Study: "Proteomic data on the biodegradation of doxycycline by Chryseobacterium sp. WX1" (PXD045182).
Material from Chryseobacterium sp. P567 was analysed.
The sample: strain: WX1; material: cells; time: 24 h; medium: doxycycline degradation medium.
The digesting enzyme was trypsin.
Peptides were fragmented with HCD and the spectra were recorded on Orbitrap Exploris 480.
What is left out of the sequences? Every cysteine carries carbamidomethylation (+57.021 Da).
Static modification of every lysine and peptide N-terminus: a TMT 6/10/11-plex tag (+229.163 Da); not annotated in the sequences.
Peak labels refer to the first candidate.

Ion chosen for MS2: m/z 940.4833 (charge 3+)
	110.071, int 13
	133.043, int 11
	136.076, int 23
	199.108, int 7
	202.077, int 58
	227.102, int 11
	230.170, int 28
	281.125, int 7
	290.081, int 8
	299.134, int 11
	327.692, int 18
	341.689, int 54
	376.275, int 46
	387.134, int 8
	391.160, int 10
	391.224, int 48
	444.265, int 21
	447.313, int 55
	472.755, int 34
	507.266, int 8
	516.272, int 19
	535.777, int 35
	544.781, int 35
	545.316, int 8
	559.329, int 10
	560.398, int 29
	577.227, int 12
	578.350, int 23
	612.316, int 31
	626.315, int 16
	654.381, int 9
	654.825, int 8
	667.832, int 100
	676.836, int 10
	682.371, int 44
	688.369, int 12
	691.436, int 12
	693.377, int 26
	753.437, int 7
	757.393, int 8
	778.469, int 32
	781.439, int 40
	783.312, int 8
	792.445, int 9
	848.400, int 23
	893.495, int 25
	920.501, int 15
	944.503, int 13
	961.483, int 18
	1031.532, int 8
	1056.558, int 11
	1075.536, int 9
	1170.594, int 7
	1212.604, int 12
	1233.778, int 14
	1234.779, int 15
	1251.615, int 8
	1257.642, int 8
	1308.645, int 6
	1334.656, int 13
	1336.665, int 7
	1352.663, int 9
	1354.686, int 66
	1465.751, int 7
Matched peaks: 376.275 is y1 +K, 447.313 is y2 +A, 560.398 is y3 +I, 691.436 is y4 +M, 778.469 is y5 +S, 893.495 is y6 +D, 1056.558 is y7 +Y, 1170.594 is y8 +N, 1257.642 is y9 +S, 1354.686 is y10 +P, 444.265 is b2 +VD, 545.316 is b3 +T, 682.371 is b4 +H, 341.689 is b4²⁺, 781.439 is b5 +V, 391.224 is b5²⁺, 944.503 is b6 +Y, 472.755 is b6²⁺, 1031.532 is b7 +S, 516.272 is b7²⁺, 544.781 is b8²⁺ +G, 1251.615 is b9 +Y, 626.315 is b9²⁺, 1352.663 is b10 +T, 676.836 is b10²⁺, 1465.751 is b11 +I, 1336.665 is y10-H2O, 507.266 is b7-H2O²⁺, 535.777 is b8-H2O²⁺, 1334.656 is b10-H2O, 667.832 is b10-H2O²⁺, 654.381 is a4, 281.125 is PSN-H2O internal, 299.134 is PSN internal, 577.227 is PSNYD internal, 110.071 is immonium H, 136.076 is immonium Y, 230.170 is cleaved tag
Candidate sequences:
1. VDTHVYSGYTIPSNYDSMIAK | high
PTMs: only the fixed ones
Elemental formula: C121[13C]8H197N27[15N]2O39S
Calculated mass: 2818.4253 Da
Precursor error: +1.0 ppm
Intensity explained: 71%
Backbone bonds with an ion: 19 of 20
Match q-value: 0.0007
Observed mass: 2818.428 Da
Order taken from the database: V1-D2